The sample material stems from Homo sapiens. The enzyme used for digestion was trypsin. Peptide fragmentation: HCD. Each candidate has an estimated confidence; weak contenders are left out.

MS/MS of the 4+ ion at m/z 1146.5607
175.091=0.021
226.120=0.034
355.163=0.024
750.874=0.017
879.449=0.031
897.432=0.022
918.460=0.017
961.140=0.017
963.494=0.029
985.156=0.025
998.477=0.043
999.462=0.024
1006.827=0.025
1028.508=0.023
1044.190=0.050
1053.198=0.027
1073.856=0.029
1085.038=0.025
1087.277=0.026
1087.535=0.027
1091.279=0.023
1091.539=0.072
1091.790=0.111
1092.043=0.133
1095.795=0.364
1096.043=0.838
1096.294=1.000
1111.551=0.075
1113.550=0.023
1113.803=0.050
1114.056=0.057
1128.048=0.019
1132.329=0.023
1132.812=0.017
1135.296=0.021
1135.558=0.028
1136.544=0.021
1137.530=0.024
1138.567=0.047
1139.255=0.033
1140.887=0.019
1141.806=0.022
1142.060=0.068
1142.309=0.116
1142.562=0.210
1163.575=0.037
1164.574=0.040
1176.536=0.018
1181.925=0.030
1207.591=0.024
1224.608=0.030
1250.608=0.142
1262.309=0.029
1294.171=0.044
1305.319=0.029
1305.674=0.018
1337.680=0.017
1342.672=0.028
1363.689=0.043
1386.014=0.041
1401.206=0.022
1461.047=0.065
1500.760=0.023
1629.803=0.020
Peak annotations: 963.49 is y8; 1163.58 is y10 +AE; 1250.61 is y11 +S; 1363.69 is y12 +I; 1500.76 is y13 +H; 750.87 is y13^2+; 1629.80 is y14 +E; 879.45 is y15^2+ +K; 1294.17 is y23^2+; 1138.57 is y30^3+; 1342.67 is y35^3+; 1095.80 is y38^4+ +PQE; 1113.55 is y39^4+ +A; 998.48 is b17^2+; 985.16 is b26^3+; 1073.86 is b28^3+ +EH; 1111.55 is b29^3+ +I; 175.09 is a2; 1141.81 is prec-18^4+; 1142.06 is prec-17^4+; 1096.04 is y38^4+ iso1; 1096.29 is y38^4+ iso2; 1113.80 is y39^4+ iso1; 1114.06 is y39^4+ iso2; 1142.31 is prec-17^4+ iso1; 1142.56 is prec-17^4+ iso2; 1164.57 is y10 iso1
Ranked matches:
1. MAPQENQLQEKENSRPDSSLPETSKKEHISAENMSLETLR isolated at M+1 (0.90)
Calculated mass: 4581.2075 Da
Organism: Homo sapiens
Measured neutral mass: 4582.214 Da (M+1 peak)
Order taken from the database: P3-E5, N6-E10, K11-D17, S18-K25, A31-E32, N33-R40